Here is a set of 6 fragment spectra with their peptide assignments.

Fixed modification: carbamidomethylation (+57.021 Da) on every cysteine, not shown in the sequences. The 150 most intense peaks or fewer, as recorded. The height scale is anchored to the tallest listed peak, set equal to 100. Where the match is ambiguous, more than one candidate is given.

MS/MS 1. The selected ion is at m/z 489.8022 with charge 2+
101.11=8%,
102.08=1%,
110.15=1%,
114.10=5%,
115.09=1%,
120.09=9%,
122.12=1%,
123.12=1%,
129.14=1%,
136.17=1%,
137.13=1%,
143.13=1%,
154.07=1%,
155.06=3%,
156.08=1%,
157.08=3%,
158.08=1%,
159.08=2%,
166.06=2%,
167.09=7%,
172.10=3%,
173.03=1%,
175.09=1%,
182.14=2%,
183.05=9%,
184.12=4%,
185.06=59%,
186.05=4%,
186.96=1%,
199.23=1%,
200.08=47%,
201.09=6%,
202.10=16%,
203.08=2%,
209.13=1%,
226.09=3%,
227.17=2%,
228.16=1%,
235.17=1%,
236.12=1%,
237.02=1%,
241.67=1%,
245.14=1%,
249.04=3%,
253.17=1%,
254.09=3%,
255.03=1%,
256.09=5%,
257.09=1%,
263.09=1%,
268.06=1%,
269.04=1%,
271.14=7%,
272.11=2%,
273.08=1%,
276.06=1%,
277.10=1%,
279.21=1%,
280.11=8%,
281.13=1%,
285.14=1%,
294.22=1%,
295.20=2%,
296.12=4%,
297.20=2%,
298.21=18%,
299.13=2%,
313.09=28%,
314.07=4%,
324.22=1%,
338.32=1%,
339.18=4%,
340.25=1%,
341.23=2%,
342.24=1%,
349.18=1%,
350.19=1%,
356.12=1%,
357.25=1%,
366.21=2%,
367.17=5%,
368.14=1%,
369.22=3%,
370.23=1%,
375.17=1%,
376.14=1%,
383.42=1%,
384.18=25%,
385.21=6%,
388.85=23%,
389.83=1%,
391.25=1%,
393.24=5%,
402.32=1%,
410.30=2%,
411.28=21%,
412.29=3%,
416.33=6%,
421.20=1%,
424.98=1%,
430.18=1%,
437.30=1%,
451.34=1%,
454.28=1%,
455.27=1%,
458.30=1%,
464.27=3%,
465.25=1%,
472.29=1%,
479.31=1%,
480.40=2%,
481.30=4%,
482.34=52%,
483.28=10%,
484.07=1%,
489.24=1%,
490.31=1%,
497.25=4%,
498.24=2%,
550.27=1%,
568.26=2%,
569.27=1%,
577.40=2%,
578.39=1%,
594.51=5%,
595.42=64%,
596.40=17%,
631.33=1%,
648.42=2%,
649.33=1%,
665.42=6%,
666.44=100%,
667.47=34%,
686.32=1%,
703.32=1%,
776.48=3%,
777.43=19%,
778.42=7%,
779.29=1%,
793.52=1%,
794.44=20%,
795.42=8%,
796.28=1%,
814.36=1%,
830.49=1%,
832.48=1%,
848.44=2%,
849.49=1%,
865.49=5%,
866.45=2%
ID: PLSIALAQR(+10) (prob. 99%)
Species: Homo sapiens | Observed mass: 977.590 Da
Fragment matches:
167.09  y1-H2O
183.05  a2
185.06  y1
280.11  b3-H2O
296.12  y2-NH3
298.21  b3
313.09  y2
367.17  y3-NH3
368.14  y3-NH3 13C
384.18  y3
385.21  y3 13C
393.24  b4-H2O
411.28  b4
412.29  b4 13C
464.27  b5-H2O
465.25  b5-H2O 13C
482.34  b5
483.28  b5 13C
497.25  y4
498.24  y4 13C
577.40  b6-H2O
578.39  b6-H2O 13C
595.42  b6
596.40  b6 13C
648.42  b7-H2O
649.33  b7-H2O 13C
666.44  b7
667.47  b7 13C
776.48  b8-H2O
777.43  b8-NH3
778.42  b8-NH3 13C
794.44  b8
795.42  b8 13C

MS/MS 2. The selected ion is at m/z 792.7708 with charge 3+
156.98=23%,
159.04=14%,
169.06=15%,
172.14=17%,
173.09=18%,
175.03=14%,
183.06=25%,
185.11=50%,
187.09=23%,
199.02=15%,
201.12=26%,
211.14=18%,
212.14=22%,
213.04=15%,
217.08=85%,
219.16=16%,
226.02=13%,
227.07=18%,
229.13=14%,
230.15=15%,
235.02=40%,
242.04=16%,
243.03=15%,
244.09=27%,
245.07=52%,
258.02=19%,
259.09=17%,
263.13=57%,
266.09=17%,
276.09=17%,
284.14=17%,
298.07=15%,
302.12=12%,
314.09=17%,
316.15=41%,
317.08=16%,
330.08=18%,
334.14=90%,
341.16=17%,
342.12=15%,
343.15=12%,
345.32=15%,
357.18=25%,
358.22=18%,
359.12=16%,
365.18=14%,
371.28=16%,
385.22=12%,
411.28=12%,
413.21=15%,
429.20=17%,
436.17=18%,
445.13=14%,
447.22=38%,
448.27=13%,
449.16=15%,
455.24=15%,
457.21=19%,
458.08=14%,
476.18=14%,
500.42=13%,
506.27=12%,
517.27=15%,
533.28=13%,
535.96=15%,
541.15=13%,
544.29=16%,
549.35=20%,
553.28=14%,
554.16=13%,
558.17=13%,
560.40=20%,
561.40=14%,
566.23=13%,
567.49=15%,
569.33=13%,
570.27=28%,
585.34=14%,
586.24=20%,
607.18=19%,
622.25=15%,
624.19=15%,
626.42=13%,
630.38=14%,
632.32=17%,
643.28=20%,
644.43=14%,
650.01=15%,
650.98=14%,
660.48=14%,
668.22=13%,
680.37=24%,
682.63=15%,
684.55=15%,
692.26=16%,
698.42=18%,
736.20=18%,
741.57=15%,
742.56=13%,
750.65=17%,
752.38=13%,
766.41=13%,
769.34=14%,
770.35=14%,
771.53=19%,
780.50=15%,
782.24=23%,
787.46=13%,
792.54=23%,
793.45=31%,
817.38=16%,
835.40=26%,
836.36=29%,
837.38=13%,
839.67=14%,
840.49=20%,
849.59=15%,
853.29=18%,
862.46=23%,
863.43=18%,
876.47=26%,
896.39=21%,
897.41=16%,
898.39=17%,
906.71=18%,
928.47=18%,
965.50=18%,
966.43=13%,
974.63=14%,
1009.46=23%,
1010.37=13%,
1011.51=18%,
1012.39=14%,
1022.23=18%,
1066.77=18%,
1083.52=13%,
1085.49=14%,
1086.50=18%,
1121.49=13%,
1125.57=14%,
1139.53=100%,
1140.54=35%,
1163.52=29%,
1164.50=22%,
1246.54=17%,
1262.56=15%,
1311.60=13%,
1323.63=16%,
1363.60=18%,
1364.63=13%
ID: MLALK(+8)DPVHTVSLQQFIYEK(+8) (prob. 99%)
Species: Homo sapiens | Observed mass: 2375.291 Da
Fragment matches:
217.08  a2
227.07  b2-H2O
245.07  b2
266.09  y2-H2O
284.14  y2
316.15  b3
429.20  b4 or y3-H2O
447.22  y3
448.27  y3 13C
680.37  b6
771.53  b14++
817.38  y6-H2O
835.40  y6
876.47  b8
906.71  y15++
965.50  b17++ or y16-H2O++
974.63  y16++
1066.77  y18++
1163.52  y9
1164.50  y9 13C
1262.56  y10

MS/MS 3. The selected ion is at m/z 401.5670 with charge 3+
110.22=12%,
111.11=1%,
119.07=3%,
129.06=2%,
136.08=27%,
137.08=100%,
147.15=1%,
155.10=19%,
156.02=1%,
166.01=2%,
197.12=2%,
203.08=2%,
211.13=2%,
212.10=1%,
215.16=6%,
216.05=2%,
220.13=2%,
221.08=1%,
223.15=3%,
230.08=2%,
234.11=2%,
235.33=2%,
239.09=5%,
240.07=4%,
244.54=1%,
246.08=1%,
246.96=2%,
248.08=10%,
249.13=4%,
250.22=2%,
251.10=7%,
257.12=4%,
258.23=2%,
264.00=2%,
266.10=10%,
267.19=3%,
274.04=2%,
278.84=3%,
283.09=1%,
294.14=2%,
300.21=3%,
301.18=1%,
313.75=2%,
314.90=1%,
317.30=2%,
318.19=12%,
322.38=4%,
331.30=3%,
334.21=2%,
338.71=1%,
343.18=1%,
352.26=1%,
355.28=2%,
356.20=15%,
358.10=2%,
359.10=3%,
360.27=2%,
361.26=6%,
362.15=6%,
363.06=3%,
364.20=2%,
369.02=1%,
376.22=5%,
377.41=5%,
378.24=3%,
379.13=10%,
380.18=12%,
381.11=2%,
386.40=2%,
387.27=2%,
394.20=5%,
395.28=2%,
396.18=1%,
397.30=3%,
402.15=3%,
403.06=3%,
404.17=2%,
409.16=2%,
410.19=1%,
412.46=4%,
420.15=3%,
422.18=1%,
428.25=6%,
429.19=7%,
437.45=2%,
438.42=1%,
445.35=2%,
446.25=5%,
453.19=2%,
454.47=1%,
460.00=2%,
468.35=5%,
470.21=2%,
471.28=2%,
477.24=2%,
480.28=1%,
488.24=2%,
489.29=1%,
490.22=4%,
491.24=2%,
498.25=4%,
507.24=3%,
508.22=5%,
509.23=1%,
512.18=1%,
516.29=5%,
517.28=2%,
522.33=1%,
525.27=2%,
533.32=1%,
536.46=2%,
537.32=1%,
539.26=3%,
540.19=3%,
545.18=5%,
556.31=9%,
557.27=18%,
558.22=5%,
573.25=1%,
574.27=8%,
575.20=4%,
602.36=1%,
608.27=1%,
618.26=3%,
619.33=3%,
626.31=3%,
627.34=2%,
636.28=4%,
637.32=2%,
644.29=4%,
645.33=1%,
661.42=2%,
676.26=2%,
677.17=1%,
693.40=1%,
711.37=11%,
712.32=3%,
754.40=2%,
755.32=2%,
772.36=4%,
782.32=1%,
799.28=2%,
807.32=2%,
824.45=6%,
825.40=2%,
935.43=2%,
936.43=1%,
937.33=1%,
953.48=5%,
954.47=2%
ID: IK(+8)ELHQQYK(+8) (prob. 99%)
Species: Homo sapiens | Observed mass: 1201.679 Da
Fragment matches:
110.22  immonium H
136.08  immonium Y
137.08  y1-H2O
155.10  y1
300.21  y2-H2O
318.19  y2
356.20  y5++
361.26  b3-H2O
379.13  b6++ or b3
428.25  y3-H2O
429.19  y3-NH3
446.25  y3
557.27  y4-NH3
558.22  y4-NH3 13C
574.27  y4
575.20  y4 13C
711.37  y5
712.32  y5 13C
824.45  y6
825.40  y6 13C
953.48  y7
954.47  y7 13C

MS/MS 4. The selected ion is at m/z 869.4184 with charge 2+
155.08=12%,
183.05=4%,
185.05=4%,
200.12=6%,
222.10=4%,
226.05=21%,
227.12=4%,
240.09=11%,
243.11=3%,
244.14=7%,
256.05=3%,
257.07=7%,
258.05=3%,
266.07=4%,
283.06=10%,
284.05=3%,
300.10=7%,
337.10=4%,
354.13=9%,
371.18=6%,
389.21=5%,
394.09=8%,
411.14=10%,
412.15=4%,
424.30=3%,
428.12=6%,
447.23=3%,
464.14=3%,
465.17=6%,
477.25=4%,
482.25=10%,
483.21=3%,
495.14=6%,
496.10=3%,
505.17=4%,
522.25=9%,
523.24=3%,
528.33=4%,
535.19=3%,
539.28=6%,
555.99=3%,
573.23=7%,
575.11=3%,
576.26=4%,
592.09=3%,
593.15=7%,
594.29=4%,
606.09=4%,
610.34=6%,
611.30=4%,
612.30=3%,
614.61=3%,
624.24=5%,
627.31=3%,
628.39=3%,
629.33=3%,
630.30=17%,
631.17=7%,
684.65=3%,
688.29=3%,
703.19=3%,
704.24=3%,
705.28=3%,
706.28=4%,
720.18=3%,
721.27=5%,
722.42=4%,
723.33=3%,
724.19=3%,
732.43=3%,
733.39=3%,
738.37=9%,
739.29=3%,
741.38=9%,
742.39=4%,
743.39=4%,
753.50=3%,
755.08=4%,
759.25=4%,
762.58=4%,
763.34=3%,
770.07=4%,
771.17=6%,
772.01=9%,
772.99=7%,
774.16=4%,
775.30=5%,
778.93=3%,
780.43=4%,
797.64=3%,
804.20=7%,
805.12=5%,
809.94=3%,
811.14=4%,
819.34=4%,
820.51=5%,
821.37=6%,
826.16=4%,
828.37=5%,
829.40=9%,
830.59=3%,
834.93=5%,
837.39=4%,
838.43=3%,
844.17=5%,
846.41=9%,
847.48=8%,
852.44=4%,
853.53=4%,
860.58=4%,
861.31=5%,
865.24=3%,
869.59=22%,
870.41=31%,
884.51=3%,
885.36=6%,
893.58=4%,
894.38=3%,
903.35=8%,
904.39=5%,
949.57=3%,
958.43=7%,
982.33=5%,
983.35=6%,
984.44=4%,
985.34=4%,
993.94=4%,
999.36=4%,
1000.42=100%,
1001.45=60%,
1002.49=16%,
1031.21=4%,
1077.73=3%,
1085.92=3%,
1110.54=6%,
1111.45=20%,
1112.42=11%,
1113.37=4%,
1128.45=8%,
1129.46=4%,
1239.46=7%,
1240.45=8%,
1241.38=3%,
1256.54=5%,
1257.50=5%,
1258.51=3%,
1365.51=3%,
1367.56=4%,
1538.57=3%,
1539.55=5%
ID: AQGPQQQPGSEGPSYAK(+8) (prob. 99%)
Species: Homo sapiens | Observed mass: 1736.822 Da
Fragment matches:
155.08  y1
183.05  b2-NH3
200.12  b2
226.05  y2
240.09  b3-NH3
257.07  b3
337.10  b4-NH3
354.13  b4
371.18  y3-H2O
389.21  y3
464.14  b5-H2O
465.17  b5-NH3
482.25  b5
483.21  b5 13C
573.23  y5
593.15  b6-NH3
610.34  b6
630.30  y6
631.17  y6 13C
721.27  b7-NH3
738.37  b7
739.29  b7 13C
741.38  y14++ or y7-H2O
759.25  y7
828.37  y8-H2O
829.40  y8-NH3
830.59  y8-NH3 13C
846.41  y8
885.36  y9-H2O
903.35  y9
904.39  y9 13C
1000.42  y10
1001.45  y10 13C
1111.45  y11-NH3
1112.42  y11-NH3 13C
1128.45  y11
1129.46  y11 13C
1256.54  y12
1257.50  y12 13C
1367.56  y13-NH3

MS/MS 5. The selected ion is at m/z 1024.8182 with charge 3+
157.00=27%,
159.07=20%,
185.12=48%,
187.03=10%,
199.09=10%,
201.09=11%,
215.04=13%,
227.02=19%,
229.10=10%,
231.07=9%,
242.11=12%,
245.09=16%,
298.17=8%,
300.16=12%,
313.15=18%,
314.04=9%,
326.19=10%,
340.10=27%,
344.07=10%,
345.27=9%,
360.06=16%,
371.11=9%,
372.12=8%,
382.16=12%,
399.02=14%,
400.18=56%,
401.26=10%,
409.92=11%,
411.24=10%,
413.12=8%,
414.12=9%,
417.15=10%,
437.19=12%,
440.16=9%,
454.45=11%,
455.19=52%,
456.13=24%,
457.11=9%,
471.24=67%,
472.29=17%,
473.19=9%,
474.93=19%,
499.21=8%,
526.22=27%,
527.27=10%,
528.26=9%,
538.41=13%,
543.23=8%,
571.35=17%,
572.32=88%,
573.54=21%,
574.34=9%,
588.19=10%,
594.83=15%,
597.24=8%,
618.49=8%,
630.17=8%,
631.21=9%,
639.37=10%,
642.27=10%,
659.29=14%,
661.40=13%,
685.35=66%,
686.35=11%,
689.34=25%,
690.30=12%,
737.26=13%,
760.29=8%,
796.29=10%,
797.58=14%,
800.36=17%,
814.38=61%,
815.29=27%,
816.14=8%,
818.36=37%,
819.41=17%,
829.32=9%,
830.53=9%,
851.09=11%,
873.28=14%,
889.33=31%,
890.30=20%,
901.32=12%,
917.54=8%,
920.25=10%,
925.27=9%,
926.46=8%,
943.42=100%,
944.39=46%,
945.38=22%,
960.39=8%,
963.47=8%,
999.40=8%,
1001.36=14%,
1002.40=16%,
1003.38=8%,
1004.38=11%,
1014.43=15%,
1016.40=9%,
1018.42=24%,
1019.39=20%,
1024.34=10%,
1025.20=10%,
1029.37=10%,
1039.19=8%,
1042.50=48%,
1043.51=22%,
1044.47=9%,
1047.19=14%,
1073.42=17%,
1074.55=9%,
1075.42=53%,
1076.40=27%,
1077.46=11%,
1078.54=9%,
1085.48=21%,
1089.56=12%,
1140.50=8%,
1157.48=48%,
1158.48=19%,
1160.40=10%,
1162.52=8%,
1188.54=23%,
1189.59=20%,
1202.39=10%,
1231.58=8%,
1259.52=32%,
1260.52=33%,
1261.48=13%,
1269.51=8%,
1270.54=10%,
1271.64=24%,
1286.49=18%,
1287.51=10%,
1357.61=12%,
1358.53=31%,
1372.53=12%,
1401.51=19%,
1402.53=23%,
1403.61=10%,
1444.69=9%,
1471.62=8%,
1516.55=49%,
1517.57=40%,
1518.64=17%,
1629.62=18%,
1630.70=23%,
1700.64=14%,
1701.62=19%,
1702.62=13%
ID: AIPELDAYEAEGLALDDEDVEELTASQR(+10) (prob. 99%)
Species: Homo sapiens | Observed mass: 3071.433 Da
Fragment matches:
185.12  y1 or b2
313.15  y2
382.16  y3-H2O
400.18  y3
401.26  y3 13C
411.24  b4
471.24  y4
472.29  y4 13C
572.32  y5
630.17  b12++
639.37  b6
685.35  y6
686.35  y6 13C
814.38  y7
851.09  y15++
943.42  y8
944.39  y8 13C
1002.40  b9
1003.38  b9 13C
1042.50  y9
1043.51  y9 13C
1073.42  b10
1074.55  b10 13C
1140.50  y10-NH3
1157.48  y10
1158.48  y10 13C
1231.58  a12
1259.52  b12
1269.51  y11-NH3
1286.49  y11
1287.51  y11 13C
1372.53  b13
1401.51  y12
1444.69  y26++ or b27++
1516.55  y13
1517.57  y13 13C
1629.62  y14

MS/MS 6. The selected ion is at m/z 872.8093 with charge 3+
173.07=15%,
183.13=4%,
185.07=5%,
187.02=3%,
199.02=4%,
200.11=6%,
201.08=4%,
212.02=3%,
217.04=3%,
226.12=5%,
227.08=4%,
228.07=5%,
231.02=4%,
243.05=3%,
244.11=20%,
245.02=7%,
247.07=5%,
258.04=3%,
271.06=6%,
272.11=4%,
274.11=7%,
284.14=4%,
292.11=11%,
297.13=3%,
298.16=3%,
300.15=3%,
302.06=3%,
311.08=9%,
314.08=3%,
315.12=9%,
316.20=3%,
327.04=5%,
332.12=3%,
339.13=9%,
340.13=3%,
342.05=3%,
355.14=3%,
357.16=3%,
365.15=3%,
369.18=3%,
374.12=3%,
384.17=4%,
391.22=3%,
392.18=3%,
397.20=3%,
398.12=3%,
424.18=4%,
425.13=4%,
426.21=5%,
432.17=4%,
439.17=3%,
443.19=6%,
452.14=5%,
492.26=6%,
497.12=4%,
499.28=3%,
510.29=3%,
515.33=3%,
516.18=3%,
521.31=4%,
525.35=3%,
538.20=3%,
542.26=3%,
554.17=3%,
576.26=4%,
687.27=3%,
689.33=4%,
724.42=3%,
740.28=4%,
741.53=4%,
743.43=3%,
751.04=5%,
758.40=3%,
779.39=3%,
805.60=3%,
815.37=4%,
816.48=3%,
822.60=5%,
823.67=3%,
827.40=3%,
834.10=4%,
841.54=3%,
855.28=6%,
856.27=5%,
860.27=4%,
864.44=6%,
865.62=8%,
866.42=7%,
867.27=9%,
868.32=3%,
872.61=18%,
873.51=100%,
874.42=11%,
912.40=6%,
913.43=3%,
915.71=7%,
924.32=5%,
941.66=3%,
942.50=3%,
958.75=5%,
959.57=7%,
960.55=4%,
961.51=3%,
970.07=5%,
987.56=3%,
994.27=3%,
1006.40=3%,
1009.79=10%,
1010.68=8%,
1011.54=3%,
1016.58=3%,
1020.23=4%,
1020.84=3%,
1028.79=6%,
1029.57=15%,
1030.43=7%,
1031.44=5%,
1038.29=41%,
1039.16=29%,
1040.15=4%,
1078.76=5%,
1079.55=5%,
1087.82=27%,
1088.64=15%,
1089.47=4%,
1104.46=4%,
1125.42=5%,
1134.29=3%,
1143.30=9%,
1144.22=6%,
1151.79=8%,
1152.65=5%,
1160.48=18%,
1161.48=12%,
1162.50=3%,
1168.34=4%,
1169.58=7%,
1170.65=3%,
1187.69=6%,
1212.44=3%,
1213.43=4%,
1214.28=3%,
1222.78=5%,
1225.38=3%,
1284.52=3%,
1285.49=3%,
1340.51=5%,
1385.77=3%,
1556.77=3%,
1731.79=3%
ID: TAAAQVGTSVSSATNTSTR(+10)PIITVHK(+8) (prob. 99%)
Species: Homo sapiens | Observed mass: 2615.406 Da
Fragment matches:
173.07  b2
226.12  b3-H2O
244.11  b3
274.11  y2-H2O
292.11  y2
297.13  b4-H2O
315.12  b4
391.22  y3
425.13  b5-H2O
426.21  b5-NH3
443.19  b5
492.26  y4
542.26  b6
724.42  b16++
743.43  y13++
779.39  y14++
822.60  y15++
915.71  y17++
1006.40  b21++
1009.79  y19++
1038.29  y20++
1087.82  y21++
1151.79  y22++
1169.58  y10
1170.65  y10 13C
1556.77  y14

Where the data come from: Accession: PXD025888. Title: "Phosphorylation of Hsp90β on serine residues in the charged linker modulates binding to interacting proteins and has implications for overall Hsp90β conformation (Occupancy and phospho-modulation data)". Taxon: Homo sapiens. Spectra from Orbitrap Fusion. Expect fragment mass errors of up to 0.5 m/z.